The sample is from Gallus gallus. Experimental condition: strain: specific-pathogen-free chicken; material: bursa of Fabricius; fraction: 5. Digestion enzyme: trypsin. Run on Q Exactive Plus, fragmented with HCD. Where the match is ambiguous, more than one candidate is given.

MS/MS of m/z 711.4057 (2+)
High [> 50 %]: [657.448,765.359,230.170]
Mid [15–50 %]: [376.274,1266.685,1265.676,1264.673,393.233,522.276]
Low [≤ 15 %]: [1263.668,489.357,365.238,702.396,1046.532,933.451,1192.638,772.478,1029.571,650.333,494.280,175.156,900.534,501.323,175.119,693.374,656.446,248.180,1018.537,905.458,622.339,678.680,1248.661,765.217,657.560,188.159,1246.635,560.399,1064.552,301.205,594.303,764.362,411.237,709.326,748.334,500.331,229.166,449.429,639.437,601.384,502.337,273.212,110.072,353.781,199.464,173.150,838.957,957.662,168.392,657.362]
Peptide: (+229.16)-YEQDPALK(+229.16)
Match confidence: 0.99
Alternatives: none
Modifications: a TMT 6/10/11-plex tag on the N-terminus and a TMT 6/10/11-plex tag on K8
Molecular formula: C59[13C]8H106N12[15N]2O19
Precursor mass error: +0.1 ppm
Explained intensity: 69%
Bonds covered: 7 of 7
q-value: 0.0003
Source protein: Periplakin (PPL, A0A8V0Z0W8)
Position in protein: 1387-1394
Protein's organism: Gallus gallus
Neutral mass: 1420.797 Da
Annotated peaks:
230.170,tag ion
365.238,a1
376.274,y1
393.233,b1
489.357,y2
494.280,a2
522.276,b2
560.399,y3
622.339,a3
639.437,y4-H2O
650.333,b3
657.448,y4
702.396,p-H2O^2
748.334,b4-NH3
765.359,b4
772.478,y5
900.534,y6
905.458,a6
933.451,b6
1018.537,a7
1029.571,y7
1046.532,b7